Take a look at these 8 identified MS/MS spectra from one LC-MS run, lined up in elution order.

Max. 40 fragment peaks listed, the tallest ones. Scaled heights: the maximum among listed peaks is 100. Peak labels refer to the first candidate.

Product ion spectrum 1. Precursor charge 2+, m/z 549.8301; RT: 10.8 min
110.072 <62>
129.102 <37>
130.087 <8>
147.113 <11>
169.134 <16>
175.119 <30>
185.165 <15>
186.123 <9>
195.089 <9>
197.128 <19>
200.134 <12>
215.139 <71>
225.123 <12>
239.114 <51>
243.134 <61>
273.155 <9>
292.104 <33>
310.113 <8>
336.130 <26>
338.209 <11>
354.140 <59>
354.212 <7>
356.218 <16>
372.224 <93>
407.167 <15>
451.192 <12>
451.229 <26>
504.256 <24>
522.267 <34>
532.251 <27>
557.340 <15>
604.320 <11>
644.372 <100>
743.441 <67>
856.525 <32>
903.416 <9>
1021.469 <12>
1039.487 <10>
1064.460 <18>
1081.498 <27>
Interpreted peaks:
147.113: y(1) +K
372.224: y(3) +PQ
557.340: y(5) +GK
644.372: y(6) +S
743.441: y(7) +V
856.525: y(8) +L
243.134: b(2) +EL
356.218: b(3) +L
129.102: y(1)-H2O
130.087: y(1)-NH3
354.212: y(3)-H2O
225.123: b(2)-H2O
338.209: b(3)-H2O
215.139: a(2)
186.123: internal GK
273.155: internal SGK
Sequence: ELLVSGKPQK (99%)
Explained intensity: 50%
From protein: Apolipophorins (LOC408961, A0A7M7SQ18)
Order not fixed by the main ion series: E1-L2, G6-K7, P8-Q9

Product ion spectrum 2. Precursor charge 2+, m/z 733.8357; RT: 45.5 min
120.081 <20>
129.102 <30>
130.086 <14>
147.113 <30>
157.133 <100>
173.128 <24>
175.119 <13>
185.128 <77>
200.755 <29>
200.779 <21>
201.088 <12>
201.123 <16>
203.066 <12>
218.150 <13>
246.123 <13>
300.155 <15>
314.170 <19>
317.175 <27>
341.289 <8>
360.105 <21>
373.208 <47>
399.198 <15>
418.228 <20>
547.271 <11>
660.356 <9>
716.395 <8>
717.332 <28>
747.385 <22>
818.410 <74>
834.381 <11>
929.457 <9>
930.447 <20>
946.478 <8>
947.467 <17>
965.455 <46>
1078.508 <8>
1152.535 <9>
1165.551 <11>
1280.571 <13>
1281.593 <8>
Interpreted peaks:
147.113: y(1) +K
201.123: b(2) +SL
834.381: b(8)
129.102: y(1)-H2O
130.086: y(1)-NH3
173.128: a(2)
Sequence: SLADM(+15.99)VSNEDLEK (90%)
Explained intensity: 14%
From protein: Malic enzyme (LOC411813, A0A7M7R5R9)
Order not fixed by the main ion series: S1-L2, A3-N8, E9-E12
Looks chimeric with: ALDSMQASLEAEAK [z=2] - b(2) 185.128, y(2) 218.150, b(3) 300.155, y(4) 418.228, y(5) 547.271, y(6) 660.356, y(7) 747.385, y(9) 946.478

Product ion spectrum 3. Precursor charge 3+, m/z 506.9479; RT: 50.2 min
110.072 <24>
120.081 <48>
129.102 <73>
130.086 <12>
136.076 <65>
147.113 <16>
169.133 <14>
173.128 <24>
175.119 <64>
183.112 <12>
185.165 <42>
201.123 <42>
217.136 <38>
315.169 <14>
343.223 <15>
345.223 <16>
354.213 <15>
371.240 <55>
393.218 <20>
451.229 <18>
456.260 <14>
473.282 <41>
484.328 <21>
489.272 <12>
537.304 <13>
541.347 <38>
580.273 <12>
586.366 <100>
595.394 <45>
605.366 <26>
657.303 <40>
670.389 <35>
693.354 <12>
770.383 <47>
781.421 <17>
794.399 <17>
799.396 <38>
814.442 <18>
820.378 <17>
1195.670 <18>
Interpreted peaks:
175.119: y(1) +R
345.223: y(3) +GL
473.282: y(4) +Q
586.366: y(5) +I
820.378: b(7)
456.260: y(4)-NH3
201.123: a(2)
136.076: imm Y
Sequence: DIDKANYIIQGLR (90%)
Explained intensity: 30%
From protein: Aldehyde dehydrogenase, mitochondrial (550687, A0A7M7R7A7)
Order not fixed by the main ion series: D1-Y7, G11-L12
Looks chimeric with: KLVTYIQEGIPVR [z=3] - y(3) 371.240, y(5) 541.347, b(5) 605.366, y(6) 670.389

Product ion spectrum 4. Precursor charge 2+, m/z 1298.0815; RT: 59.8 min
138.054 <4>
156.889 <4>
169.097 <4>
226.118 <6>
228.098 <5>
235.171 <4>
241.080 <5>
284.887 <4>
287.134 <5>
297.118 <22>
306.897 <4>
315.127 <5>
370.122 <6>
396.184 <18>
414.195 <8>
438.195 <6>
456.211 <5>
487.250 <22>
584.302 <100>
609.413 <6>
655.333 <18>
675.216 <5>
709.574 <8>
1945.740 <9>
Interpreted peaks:
487.250: y(4)
584.302: y(5) +P
655.333: y(6) +A
228.098: b(2) +(+42.01)-AN
315.127: b(3) +S
414.195: b(4) +V
297.118: b(3)-H2O
396.184: b(4)-H2O
287.134: a(3)
169.097: internal AP
226.118: internal PQ
438.195: internal PPQD
Sequence: (+42.01)-ANSVAPDSWEQQADNGDIAPPQDK (90%)
Explained intensity: 77%
From protein: Eukaryotic peptide chain release factor GTP-binding subunit ERF3A (LOC413943, A0A7M7R765)
Order not fixed by the main ion series: A1-N2, A5-I18, P21-K24

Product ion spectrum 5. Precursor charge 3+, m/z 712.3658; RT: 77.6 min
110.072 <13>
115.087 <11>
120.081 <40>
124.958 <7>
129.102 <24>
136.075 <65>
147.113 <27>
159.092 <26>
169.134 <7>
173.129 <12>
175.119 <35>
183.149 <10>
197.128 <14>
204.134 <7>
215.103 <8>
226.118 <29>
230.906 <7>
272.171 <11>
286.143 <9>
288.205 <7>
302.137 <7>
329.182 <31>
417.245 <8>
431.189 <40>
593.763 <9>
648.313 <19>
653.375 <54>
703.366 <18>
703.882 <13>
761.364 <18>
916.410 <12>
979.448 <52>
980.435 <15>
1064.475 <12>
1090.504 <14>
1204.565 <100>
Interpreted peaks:
175.119: y(1) +R
288.205: y(2) +I
417.245: y(3) +E
979.448: y(8)
1204.565: y(10) +PQ
329.182: b(3) +TNL
226.118: internal PQ
136.075: imm Y
Sequence: TNLIVNYLPQSMTQDEIR (90%)
Explained intensity: 41%
From protein: ELAV-like protein 3 isoform X1 (LOC410689, A0A7M7H007)
Order not fixed by the main ion series: T1-L3, I4-L8, P9-Q10, S11-D15

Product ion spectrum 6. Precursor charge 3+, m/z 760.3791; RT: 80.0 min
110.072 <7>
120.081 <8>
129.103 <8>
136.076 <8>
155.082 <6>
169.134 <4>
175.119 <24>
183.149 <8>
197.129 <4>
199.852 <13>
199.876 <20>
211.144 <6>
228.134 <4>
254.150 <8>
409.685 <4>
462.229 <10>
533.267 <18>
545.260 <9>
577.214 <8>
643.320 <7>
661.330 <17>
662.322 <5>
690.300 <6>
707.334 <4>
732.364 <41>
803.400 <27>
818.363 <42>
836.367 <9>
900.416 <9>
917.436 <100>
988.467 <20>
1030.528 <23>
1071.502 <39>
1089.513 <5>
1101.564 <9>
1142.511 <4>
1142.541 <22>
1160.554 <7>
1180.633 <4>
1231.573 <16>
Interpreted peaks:
175.119: y(1) +R
462.229: y(4) +TAD
533.267: y(5) +A
661.330: y(6) +Q
732.364: y(7) +A
803.400: y(8) +A
917.436: y(9) +N
1030.528: y(10) +L
1101.564: y(11) +A
836.367: b(7)
643.320: y(6)-H2O
900.416: y(9)-NH3
577.214: b(5)-H2O
690.300: b(6)-H2O
818.363: b(7)-H2O
409.685: b(7)-H2O(2+)
988.467: b(9)-H2O
1089.513: b(10)-H2O
545.260: b(10)-H2O(2+)
1160.554: b(11)-H2O
155.082: a(2)
228.134: internal QV
110.072: imm H
Sequence: (-17.03)-QAM(+15.99)HQLQVATAALNAAQATADR (90%)
Explained intensity: 70%
From protein: Antifreeze protein Maxi (102654146, A0A7M7H625)
Order not fixed by the main ion series: Q1-Q7, V8-A11, T19-D21

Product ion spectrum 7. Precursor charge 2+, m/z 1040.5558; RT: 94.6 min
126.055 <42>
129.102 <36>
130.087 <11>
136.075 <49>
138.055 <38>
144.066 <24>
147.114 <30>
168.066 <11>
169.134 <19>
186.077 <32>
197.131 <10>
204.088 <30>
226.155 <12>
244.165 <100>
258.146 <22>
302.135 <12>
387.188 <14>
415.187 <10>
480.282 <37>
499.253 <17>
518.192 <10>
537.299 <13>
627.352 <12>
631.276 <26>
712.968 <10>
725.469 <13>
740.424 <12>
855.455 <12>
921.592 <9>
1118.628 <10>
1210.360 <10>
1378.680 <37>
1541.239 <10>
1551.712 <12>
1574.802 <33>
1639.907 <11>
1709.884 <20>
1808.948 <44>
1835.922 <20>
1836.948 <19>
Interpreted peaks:
147.114: y(1) +K
244.165: y(2) +P
1709.884: y(14)
855.455: y(14)(2+)
258.146: b(3) +SGI
1378.680: b(12)
1574.802: b(14) +PV
1836.948: b(16) +YV
129.102: y(1)-H2O
130.087: y(1)-NH3
226.155: y(2)-H2O
1808.948: a(16)
136.075: imm Y
Sequence: SGILYLFDRPSEPVYVPK (90%)
Explained intensity: 47%
From protein: Phenoloxidase subunit A3 (406155, A0A8U1BYZ9)
Order not fixed by the main ion series: S1-I3, Y5-E12, P13-V14, Y15-V16

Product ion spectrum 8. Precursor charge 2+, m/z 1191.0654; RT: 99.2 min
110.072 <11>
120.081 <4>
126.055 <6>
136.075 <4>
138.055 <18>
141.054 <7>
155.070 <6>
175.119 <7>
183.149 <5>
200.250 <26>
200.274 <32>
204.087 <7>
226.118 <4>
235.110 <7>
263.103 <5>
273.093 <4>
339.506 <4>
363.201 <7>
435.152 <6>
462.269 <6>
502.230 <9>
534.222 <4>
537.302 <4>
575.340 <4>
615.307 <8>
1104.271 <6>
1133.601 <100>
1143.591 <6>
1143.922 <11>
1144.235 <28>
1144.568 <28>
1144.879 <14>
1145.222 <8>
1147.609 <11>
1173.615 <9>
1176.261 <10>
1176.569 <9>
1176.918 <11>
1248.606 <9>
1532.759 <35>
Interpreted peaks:
175.119: y(1) +R
363.201: y(3) +ST
462.269: y(4) +V
575.340: y(5) +I
1133.601: y(10)
1248.606: y(11) +D
1532.759: y(14) +GNL
263.103: b(2) +DF
435.152: b(4) +GD
534.222: b(5) +V
235.110: a(2)
120.081: imm F
Sequence: DFGDVDSLGNLDPANEFIVSTR (90%)
Explained intensity: 39%
Order not fixed by the main ion series: D1-F2, G3-D4, D6-L8, G9-L11, P13-F17, S20-T21

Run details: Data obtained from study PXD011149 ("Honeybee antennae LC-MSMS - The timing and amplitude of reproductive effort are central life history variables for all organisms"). Sample origin: Apis mellifera. Nurse bee antennae homogenized in liquid nitrogen, urea/thiourea/CHAPS lysis, trypsin digestion, high pH reversed-phase fractionation into 7 fractions; nano-LC-MS/MS on Q Exactive HF with EASY-nLC 1200; label-free quantification in PEAKS. Protein digestion was performed with trypsin.